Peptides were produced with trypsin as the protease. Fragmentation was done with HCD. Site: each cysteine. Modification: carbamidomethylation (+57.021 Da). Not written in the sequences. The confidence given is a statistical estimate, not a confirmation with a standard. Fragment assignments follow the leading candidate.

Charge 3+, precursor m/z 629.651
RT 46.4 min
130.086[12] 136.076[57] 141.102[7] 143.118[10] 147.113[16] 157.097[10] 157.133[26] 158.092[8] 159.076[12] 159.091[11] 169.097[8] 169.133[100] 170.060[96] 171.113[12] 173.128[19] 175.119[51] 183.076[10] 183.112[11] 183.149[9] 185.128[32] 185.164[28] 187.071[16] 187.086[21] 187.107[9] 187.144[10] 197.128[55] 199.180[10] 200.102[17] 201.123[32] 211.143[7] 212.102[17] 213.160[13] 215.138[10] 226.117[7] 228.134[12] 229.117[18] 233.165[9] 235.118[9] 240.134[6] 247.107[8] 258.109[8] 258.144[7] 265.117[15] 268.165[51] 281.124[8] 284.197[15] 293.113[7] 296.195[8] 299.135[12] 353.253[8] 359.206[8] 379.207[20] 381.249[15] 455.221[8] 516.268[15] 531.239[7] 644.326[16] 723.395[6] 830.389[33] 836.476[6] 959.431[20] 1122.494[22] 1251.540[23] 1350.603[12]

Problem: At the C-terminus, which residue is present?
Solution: The residue is arginine (R).

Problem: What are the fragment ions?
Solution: y1 175.119, y3 379.207, y4 516.268, y5 644.326, y7 830.389, y8 959.431, y9 1122.494, y10 1251.540, y11 1350.603, b2 157.097, y1-NH3 158.092, internal PVA 268.165, internal VAL 284.197, internal VPV 296.195, internal PVAL 381.249, Imm-Y 136.076

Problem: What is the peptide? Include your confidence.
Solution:
#1 GVPVALVEYEGEQHGFR | confident, 99%